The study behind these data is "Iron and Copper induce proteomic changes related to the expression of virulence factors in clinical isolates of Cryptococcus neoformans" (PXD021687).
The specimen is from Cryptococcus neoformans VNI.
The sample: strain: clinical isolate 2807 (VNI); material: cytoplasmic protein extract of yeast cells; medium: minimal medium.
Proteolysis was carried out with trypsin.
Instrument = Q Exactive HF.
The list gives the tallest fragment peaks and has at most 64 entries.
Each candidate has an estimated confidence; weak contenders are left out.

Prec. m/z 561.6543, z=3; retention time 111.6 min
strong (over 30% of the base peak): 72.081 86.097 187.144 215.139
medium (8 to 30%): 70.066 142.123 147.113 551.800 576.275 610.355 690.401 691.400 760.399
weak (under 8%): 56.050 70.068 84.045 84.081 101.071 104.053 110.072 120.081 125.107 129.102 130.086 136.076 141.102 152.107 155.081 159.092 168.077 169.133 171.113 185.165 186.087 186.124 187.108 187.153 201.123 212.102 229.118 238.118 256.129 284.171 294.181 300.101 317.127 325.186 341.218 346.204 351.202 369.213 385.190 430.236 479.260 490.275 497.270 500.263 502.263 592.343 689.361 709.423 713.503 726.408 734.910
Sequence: LTPGTLGALVALYEHK
Confidence in the match: 99%
Mods: none
Formula: C78H127N19O22
Backbone bonds with an ion: 8 of 15
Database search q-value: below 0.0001
Source protein: Glucose-6-phosphate isomerase (CNAG_03916, J9VJ43)
Residues: 484-499
Species: Cryptococcus neoformans
Precursor neutral mass: 1681.941 Da
Order not fixed by the main ion series: L1-T2, P3-G4, T5-L9, Y13-E14
Peak labels: 147.113 = y1, 284.171 = y2, 576.275 = y4, 689.361 = y5, 760.399 = y6, 430.236 = y7 2+, 734.910 = y14 2+, 490.275 = y14 3+, 215.139 = b2, 369.213 = b4, 129.102 = y1-H2O, 130.086 = y1-NH3, 294.181 = b3-H2O, 351.202 = b4-H2O, 187.144 = a2, 341.218 = a4, 155.081 = int(PG), 171.113 = int(LG), 238.118 = int(TPG-H2O), 256.129 = int(TPG), 497.270 = int(PGTLGA), 70.066 = Imm-P, 72.081 = Imm-V, 84.045 = Imm-E-H2O, 84.081 = Imm-K-NH3, 86.097 = Imm-L/I, 110.072 = Imm-H, 136.076 = Imm-Y